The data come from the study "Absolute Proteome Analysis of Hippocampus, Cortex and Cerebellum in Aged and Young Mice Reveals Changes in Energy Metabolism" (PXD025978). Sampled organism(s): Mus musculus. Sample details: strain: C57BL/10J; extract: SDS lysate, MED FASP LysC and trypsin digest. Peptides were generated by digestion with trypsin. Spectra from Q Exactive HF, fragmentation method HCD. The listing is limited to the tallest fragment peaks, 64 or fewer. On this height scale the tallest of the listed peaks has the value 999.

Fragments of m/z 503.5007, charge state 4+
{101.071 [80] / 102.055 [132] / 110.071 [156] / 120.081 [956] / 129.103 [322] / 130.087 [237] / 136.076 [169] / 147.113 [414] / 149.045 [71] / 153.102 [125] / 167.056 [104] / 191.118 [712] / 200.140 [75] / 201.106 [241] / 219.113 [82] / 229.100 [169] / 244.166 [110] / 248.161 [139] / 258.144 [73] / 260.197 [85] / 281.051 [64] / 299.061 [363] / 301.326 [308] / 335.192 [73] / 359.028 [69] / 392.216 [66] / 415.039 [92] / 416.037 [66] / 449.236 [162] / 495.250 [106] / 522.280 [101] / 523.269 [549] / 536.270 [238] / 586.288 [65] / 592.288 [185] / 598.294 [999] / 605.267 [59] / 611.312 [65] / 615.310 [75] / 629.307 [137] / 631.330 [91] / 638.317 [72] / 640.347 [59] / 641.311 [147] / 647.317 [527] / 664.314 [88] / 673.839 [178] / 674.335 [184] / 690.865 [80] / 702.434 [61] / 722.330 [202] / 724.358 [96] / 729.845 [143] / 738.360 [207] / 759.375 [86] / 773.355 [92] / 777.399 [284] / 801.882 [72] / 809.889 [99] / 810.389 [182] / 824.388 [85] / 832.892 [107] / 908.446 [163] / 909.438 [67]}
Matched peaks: y1 at 147.113 | y2 at 248.161 | y3 at 335.192 | y4 at 392.216 | y5 at 449.236 | y6 at 536.270 | y8 at 722.330 | y18+++ at 598.294 | y19+++ at 647.317 | b2 at 219.113 | b7 at 674.335 | b10++ at 523.269 | b13++ at 673.839 | b14++ at 738.360 | b16++ at 810.389 | y1-H2O at 129.103 | y1-NH3 at 130.087 | b2-H2O at 201.106 | b14-NH3++ at 729.845 | b15-NH3++ at 773.355 | b16-NH3++ at 801.882 | a2 at 191.118 | imm. Q at 101.071 | imm. E at 102.055 | imm. F at 120.081
Call: AFGQGGRRTNPFGESGGSTK - almost certain
Modified residues: none | Error: +3.4 ppm | Intensity explained: 62% | Bonds covered: 12 of 19 | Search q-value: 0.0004 | Measured neutral mass: 2009.974 Da